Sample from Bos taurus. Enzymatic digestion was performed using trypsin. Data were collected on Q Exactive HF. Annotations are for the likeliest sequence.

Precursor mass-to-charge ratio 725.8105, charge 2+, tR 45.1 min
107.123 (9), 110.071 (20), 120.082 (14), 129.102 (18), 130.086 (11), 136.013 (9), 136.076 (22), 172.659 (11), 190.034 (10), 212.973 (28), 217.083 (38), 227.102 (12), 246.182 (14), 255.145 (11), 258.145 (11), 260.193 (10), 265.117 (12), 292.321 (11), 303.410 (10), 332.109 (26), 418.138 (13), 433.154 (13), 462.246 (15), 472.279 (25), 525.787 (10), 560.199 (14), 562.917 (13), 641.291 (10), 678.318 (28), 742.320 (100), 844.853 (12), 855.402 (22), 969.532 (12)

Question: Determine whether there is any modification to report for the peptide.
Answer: Yes, it bears oxidation on M11.

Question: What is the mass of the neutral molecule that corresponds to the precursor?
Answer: It is 1449.606 Da, since (m/z − 1.00728) × 2 gives that value.

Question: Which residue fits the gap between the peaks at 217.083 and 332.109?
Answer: Between the peaks lies a gap of 115.026, matching aspartate (D), for which the residue mass is 115.027.

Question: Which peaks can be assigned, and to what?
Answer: 418.138 [y3], 742.320 [y6], 855.402 [y7], 217.083 [b2], 332.109 [b3], 433.154 [b4], 678.318 [y6-CH4SO], 265.117 [TY internal], 462.246 [PLNH internal], 110.071 [imm. H], 136.076 [imm. Y]

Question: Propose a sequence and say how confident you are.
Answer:
- TDDTYIPLNHM[Oxidation]D: confident, 98%